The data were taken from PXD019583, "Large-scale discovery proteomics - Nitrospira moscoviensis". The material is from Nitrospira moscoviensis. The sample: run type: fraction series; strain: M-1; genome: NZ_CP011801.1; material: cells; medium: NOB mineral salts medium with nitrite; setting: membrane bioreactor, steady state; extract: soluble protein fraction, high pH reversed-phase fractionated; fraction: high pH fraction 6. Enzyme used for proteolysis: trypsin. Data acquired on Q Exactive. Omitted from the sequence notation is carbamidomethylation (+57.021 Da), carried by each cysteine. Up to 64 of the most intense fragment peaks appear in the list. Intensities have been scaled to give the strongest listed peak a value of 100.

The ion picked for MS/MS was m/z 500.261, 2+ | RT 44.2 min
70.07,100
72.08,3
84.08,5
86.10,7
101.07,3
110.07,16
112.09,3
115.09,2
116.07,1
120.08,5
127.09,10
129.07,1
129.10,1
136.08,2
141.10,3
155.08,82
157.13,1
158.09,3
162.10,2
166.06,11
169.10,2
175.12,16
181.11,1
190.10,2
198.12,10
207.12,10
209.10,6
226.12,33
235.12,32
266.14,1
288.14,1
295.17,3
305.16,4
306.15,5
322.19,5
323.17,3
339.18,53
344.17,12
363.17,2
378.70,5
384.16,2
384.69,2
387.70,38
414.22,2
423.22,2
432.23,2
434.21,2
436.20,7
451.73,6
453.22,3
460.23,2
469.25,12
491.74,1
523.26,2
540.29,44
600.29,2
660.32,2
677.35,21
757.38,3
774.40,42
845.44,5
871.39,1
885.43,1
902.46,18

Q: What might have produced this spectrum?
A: PGAPHAFFR
How sure: firm, 99%

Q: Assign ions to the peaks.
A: 70.07 [imm P]; 101.07 [int GA-CO]; 110.07 [imm H]; 112.09 [imm R-NH3]; 120.08 [imm F]; 127.09 [a2]; 129.07 [int GA]; 141.10 [int AP-CO]; 155.08 [b2]; 158.09 [y1-NH3]; 169.10 [int AP]; 175.12 [y1]; 181.11 [int HA-CO]; 198.12 [a3]; 207.12 [int PH-CO]; 209.10 [int HA]; 226.12 [b3]; 235.12 [int PH]; 266.14 [b6++]; 295.17 [a4]; 305.16 [b4-H2O]; 306.15 [int APH]; 322.19 [y2]; 323.17 [b4]; 339.18 [y5++]; 363.17 [int GAPH]; 387.70 [y6++]; 423.22 [y7++]; 432.23 [a5]; 451.73 [y8++]; 453.22 [int PHAF]; 460.23 [b5]; 469.25 [y3]; 523.26 [y4-NH3]; 540.29 [y4]; 600.29 [int PHAFF]; 660.32 [b7-H2O]; 677.35 [y5]; 757.38 [y6-NH3]; 774.40 [y6]; 845.44 [y7]; 885.43 [y8-NH3]; 902.46 [y8]

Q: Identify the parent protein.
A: Dienelactone hydrolase-like enzyme (NITMOv2_1414, A0A0K2GA41), residues 199 to 207.

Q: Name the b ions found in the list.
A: b2, b3, b4, b5 and b6.

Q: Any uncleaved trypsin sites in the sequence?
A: Zero.